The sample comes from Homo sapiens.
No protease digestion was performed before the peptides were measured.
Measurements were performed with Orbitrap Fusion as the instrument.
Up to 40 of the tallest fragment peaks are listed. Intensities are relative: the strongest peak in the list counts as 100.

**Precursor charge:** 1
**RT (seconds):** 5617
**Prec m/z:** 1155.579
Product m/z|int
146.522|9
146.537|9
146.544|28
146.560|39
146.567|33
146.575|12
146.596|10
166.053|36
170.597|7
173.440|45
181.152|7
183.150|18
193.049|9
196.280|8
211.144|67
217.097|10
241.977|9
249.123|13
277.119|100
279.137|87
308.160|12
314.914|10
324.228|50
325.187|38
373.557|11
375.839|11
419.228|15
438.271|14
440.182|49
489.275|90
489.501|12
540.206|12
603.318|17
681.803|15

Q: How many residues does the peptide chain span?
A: Peptide length = 9 residues.

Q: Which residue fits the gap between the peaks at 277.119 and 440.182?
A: With a residue mass of 163.063, tyrosine (Y) matches the gap of 163.063.

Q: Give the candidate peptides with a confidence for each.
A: FEYINPLLM[+15.9949] (99%)

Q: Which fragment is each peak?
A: 166.053 [y1 +M[+15.9949]], 279.137 [y2 +L], 489.275 [y4 +PL], 603.318 [y5 +N], 277.119 [b2 +FE], 440.182 [b3 +Y], 249.123 [a2], 183.150 [internal-PL-CO], 211.144 [internal-PL], 324.228 [internal-PLL], 325.187 [internal-INP], 438.271 [internal-INPL]

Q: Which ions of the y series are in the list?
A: y1, y2, y4 and y5.

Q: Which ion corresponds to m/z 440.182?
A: Ion: b3. m/z: 440.182. Corresponds to the first 3 residues (FEY), charge 1+.